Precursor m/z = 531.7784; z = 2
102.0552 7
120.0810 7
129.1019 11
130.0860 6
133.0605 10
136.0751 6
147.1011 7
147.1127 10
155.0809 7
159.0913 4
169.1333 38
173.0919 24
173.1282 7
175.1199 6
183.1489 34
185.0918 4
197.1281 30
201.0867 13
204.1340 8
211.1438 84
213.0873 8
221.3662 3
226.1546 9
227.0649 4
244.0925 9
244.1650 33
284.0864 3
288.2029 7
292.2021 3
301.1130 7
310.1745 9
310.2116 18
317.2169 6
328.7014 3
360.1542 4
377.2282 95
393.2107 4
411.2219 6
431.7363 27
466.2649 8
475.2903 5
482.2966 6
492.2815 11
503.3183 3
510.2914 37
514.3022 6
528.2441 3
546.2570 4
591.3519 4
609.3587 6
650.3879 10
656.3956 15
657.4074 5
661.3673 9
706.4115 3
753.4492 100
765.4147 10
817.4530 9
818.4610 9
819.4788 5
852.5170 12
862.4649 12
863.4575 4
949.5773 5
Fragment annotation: y1 +K at 147.1127, y2 +G at 204.1340, y3 +L at 317.2169, y5 +SV at 503.3183, y6 +F at 650.3879, y7 +D at 765.4147, y8 +P at 862.4649, y8++ at 431.7363, b2 +AE at 201.0867, y1-H2O at 129.1019, y1-NH3 at 130.0860, a2 at 173.0919, E immonium at 102.0552, F immonium at 120.0810
Plausible peptides: {"AEPDFSVLGK": 0.99}
Modified residues: none | Formula: C48H75N11O16 | Theoretical neutral mass: 1061.5393 Da | Share of listed intensity explained: 18% | Bond coverage: 7 of 9 | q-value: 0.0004 | Stretches of unproven order: A1-E2, S6-V7

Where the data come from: This one is from Arabidopsis thaliana. Sample conditions: material: anthers; time: flower stage 12-15; genotype: wild type; extract: anti-FLAG immunoprecipitation. Proteins were subjected to digestion with trypsin. The instrument was LTQ, and the fragmentation method was HCD.